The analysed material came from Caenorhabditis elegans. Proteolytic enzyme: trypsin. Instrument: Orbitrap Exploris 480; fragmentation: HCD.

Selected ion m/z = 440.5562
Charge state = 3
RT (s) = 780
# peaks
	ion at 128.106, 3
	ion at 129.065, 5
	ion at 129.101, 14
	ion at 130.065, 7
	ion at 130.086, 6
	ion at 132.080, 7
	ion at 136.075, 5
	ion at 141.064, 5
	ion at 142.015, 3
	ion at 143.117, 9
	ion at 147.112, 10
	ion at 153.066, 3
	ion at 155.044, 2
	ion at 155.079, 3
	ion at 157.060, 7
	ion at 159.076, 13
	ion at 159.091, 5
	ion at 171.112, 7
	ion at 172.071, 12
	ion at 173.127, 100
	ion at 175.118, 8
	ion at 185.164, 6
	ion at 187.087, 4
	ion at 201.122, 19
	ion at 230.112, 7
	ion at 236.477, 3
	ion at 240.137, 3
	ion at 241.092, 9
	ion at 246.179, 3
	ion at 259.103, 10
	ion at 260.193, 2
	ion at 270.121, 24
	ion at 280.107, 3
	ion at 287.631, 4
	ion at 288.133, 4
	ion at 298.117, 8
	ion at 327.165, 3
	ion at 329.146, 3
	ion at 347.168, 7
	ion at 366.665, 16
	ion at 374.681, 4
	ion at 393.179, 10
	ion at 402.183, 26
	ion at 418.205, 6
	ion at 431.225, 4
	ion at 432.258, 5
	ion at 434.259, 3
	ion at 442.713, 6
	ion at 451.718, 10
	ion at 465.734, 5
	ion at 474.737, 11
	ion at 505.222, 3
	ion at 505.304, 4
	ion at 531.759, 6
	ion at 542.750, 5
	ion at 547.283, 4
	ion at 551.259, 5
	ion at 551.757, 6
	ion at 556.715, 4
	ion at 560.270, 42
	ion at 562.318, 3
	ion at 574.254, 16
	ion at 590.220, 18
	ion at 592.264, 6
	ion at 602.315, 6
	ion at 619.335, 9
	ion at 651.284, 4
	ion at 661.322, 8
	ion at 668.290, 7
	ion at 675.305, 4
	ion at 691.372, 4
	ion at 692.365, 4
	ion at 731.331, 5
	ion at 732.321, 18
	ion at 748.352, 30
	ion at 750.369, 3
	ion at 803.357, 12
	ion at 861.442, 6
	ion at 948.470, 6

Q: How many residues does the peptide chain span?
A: The peptide is 12 residues long.

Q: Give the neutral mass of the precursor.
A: Multiplying (m/z − 1.00728) by 3 gives a neutral mass of 1318.647 Da.

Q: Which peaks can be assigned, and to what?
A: y1 147.112, y3 432.258, y4 547.283, y5 661.322, y6 748.352, y6++ 374.681, y7 861.442, y7++ 431.225, y8 948.470, y8++ 474.737, y9++ 531.759, y10++ 560.270, b2 201.122, y1-H2O 129.101, y1-NH3 130.086, y6-NH3 731.331, y8-H2O++ 465.734, y10-H2O++ 551.259, y10-NH3++ 551.757, b3-H2O 240.137, a2 173.127, int LG-CO 143.117, int LG 171.112, int GN 172.071, int GNS-H2O 241.092, int GNS 259.103

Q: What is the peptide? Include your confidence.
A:
1. SLGNSLSNDREK, probability 99%

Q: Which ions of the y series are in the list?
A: y1, y3, y4, y5, y6, y7, y8, y9 and y10.